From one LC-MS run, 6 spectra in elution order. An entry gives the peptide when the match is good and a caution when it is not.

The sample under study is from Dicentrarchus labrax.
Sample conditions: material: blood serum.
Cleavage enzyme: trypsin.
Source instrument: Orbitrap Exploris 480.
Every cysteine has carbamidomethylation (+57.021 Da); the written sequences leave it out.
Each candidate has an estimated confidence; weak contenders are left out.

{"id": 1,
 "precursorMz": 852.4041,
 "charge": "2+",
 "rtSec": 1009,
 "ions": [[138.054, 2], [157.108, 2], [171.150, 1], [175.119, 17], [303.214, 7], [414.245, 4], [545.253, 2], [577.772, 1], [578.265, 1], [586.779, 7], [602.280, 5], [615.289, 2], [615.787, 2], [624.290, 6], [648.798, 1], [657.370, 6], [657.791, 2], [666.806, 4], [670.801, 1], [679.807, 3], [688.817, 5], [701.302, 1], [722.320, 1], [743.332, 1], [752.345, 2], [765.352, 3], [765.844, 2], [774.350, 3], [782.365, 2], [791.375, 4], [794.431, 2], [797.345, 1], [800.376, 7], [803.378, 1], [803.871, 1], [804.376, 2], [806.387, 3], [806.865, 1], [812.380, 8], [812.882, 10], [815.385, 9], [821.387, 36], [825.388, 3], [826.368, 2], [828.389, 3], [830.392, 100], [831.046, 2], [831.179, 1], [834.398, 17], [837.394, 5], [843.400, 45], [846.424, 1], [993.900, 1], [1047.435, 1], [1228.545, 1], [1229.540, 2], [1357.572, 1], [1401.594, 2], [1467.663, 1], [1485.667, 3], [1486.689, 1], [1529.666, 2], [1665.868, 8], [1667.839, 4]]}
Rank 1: no reliable match

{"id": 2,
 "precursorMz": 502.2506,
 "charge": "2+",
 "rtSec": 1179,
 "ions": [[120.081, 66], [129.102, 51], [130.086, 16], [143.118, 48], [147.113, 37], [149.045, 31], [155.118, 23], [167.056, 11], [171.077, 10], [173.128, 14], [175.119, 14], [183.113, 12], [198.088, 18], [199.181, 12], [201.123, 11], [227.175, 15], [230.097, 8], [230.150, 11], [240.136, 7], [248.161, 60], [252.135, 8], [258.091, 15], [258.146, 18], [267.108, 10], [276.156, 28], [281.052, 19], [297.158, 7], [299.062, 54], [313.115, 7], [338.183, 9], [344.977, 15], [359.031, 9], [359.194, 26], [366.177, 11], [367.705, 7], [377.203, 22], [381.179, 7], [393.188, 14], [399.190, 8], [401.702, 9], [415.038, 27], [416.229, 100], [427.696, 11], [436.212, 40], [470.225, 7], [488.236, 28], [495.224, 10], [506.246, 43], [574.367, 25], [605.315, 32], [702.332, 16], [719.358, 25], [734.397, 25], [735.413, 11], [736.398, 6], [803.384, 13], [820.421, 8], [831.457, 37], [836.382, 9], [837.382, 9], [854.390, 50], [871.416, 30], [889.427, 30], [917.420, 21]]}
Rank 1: ISTN(-17.03)VEETK
ID confidence: fair, 70%
Runners-up: anything else (speculative, 30%)
Annotation:
| m/z | ion |
|---|---|
| 147.113 | y1+ |
| 248.161 | y2+ |
| 377.203 | y3+ |
| 506.246 | y4+ |
| 605.315 | y5+ |
| 702.332 | y6+ |
| 803.384 | y7+ |
| 201.123 | b2+ |
| 399.190 | b4+ |
| 129.102 | y1-H2O+ |
| 130.086 | y1-NH3+ |
| 230.150 | y2-H2O+ |
| 359.194 | y3-H2O+ |
| 488.236 | y4-H2O+ |
| 393.188 | y7-H2O++ |
| 183.113 | b2-H2O+ |
| 381.179 | b4-H2O+ |
| 173.128 | a2+ |

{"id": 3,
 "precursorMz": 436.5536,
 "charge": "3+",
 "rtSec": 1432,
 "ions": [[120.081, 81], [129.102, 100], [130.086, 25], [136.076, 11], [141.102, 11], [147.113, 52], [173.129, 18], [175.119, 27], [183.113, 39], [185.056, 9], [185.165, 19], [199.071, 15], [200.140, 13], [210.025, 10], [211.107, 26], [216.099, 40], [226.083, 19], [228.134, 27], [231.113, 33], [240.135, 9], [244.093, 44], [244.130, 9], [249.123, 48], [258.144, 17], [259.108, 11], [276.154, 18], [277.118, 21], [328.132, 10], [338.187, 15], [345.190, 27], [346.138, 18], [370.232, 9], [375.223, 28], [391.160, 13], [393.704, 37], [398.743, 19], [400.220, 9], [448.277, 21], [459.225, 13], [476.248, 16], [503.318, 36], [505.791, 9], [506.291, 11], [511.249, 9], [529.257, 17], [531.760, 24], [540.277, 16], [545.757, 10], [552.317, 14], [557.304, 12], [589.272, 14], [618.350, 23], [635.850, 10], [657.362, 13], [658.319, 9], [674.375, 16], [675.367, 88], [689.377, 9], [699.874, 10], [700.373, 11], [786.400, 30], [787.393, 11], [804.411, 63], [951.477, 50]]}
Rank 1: LNEFEGN(+0.98)KVEK
ID confidence: firm, 99%
PTMs: deamidation on N7
Precursor mass error: -1.2 ppm
Matched intensity: 67%
Cleavages seen: 9 of 10
Protein match: Cystatin fetuin-A-type domain-containing protein (ahsg1, A0A8P4FWC9)
Location: 56-66
Residues whose order the peaks leave open: L1-N2
Annotation:
| m/z | ion |
|---|---|
| 147.113 | y1+ |
| 276.154 | y2+ |
| 375.223 | y3+ |
| 503.318 | y4+ |
| 618.350 | y5+ |
| 675.367 | y6+ |
| 338.187 | y6++ |
| 804.411 | y7+ |
| 951.477 | y8+ |
| 476.248 | y8++ |
| 228.134 | b2+ |
| 129.102 | y1-H2O+ |
| 130.086 | y1-NH3+ |
| 258.144 | y2-H2O+ |
| 657.362 | y6-H2O+ |
| 786.400 | y7-H2O+ |
| 393.704 | y7-H2O++ |
| 531.760 | y9-H2O++ |
| 589.272 | y10-NH3++ |
| 211.107 | b2-NH3+ |
| 200.140 | a2+ |
| 216.099 | int(NE-CO) |
| 226.083 | int(NE-H2O) |
| 244.093 | int(NE) |
| 244.130 | int(N(+0.98)K) |
| 249.123 | int(EF-CO) |
| 259.108 | int(EF-H2O) |
| 277.118 | int(EF) |
| 391.160 | int(NEF) |
| 400.220 | int(GN(+0.98)KV) |
| 120.081 | immonium F |

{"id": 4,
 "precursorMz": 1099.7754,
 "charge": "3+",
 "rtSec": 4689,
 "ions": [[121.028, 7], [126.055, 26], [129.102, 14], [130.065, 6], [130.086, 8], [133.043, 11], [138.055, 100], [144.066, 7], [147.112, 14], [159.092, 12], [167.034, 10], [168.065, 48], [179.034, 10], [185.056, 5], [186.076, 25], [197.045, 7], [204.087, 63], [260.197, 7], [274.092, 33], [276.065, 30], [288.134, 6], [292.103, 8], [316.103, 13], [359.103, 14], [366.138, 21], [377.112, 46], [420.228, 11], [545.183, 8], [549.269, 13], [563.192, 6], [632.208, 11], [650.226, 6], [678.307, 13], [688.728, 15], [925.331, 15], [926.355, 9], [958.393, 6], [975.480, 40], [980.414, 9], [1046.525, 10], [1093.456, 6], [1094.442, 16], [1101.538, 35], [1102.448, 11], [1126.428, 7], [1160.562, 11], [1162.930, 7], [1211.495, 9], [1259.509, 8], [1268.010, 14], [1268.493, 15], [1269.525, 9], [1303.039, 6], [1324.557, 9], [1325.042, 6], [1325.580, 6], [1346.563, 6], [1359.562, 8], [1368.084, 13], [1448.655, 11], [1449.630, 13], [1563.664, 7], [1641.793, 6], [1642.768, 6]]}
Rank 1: CDTWSINSMGADGTTVDCQNAPTVEECLK + a calcium ion in place of two protons (+37.947 Da) (site open)
ID confidence: good, 90%
Annotation:
| m/z | ion |
|---|---|
| 147.112 | y1+ |
| 260.197 | y2+ |
| 420.228 | y3+ |
| 549.269 | y4+ |
| 678.307 | y5+ |
| 975.480 | y8+ |
| 1046.525 | y9+ |
| 1160.562 | y10+ |
| 1448.655 | y12+ |
| 980.414 | y17++ |
| 1268.010 | y23++ |
| 1324.557 | y24++ |
| 1368.084 | y25++ |
| 276.065 | b2+ |
| 377.112 | b3+ |
| 563.192 | b4+ |
| 650.226 | b5+ |
| 129.102 | y1-H2O+ |
| 130.086 | y1-NH3+ |
| 1259.509 | y23-NH3++ |
| 1359.562 | y25-NH3++ |
| 359.103 | b3-H2O+ |
| 545.183 | b4-H2O+ |
| 632.208 | b5-H2O+ |
| 133.043 | a1+ |
| 159.092 | immonium W |

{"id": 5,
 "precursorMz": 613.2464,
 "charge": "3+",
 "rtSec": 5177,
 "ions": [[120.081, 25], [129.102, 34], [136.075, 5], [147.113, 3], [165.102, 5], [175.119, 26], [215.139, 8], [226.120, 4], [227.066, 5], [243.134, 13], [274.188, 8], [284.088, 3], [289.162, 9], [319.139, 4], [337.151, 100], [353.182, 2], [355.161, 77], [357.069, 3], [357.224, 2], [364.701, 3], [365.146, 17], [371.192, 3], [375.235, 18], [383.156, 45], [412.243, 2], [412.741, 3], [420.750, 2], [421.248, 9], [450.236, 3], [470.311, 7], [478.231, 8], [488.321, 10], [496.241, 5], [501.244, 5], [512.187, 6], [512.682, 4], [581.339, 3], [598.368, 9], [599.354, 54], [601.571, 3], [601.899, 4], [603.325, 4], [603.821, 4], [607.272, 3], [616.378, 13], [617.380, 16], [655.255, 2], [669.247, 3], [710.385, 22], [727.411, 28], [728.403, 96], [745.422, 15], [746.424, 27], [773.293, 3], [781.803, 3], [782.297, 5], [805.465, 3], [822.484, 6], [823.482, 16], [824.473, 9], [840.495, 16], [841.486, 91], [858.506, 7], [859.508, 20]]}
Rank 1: no peptide assigned

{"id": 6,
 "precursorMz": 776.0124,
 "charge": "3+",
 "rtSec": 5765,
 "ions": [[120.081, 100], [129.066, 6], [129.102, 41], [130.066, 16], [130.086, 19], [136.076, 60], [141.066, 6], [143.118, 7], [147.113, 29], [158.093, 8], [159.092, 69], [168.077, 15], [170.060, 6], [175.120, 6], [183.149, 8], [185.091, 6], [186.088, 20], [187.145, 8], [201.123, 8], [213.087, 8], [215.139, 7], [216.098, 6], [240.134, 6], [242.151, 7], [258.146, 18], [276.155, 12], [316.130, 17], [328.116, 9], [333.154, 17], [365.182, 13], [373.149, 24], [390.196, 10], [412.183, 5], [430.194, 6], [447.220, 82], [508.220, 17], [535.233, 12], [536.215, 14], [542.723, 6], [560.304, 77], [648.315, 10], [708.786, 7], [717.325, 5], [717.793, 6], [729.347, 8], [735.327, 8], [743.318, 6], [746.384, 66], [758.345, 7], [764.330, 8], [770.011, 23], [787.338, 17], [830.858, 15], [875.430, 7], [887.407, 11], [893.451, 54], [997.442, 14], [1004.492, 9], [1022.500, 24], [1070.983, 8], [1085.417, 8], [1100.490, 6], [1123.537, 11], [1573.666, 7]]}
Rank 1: QGFGYLSPDDTTEFWLGNEK with a sodium ion in place of a proton (+21.982 Da) (unlocalised)
ID confidence: good, 90%
Annotation:
| m/z | ion |
|---|---|
| 147.113 | y1+ |
| 276.155 | y2+ |
| 390.196 | y3+ |
| 447.220 | y4+ |
| 560.304 | y5+ |
| 746.384 | y6+ |
| 893.451 | y7+ |
| 1022.500 | y8+ |
| 1123.537 | y9+ |
| 1573.666 | y13+ |
| 787.338 | y13++ |
| 830.858 | y14++ |
| 887.407 | y15++ |
| 997.442 | y17++ |
| 1070.983 | y18++ |
| 186.088 | b2+ |
| 333.154 | b3+ |
| 129.102 | y1-H2O+ |
| 130.086 | y1-NH3+ |
| 258.146 | y2-H2O+ |
| 130.066 | y2-NH3++ |
| 430.194 | y4-NH3+ |
| 729.347 | y6-NH3+ |
| 365.182 | y6-NH3++ |
| 875.430 | y7-H2O+ |
| 1004.492 | y8-H2O+ |
| 168.077 | b2-H2O+ |
| 316.130 | b3-NH3+ |
| 373.149 | b4-NH3+ |
| 535.233 | b5-H2O+ |
| 536.215 | b5-NH3+ |
| 648.315 | b6-H2O+ |
| 1085.417 | b10-NH3+ |
| 158.093 | a2+ |
| 770.011 | precursor-H2O+++ |
| 185.091 | int(SP) |
| 201.123 | int(LS) |
| 120.081 | immonium F |
| 136.076 | immonium Y |
| 159.092 | immonium W |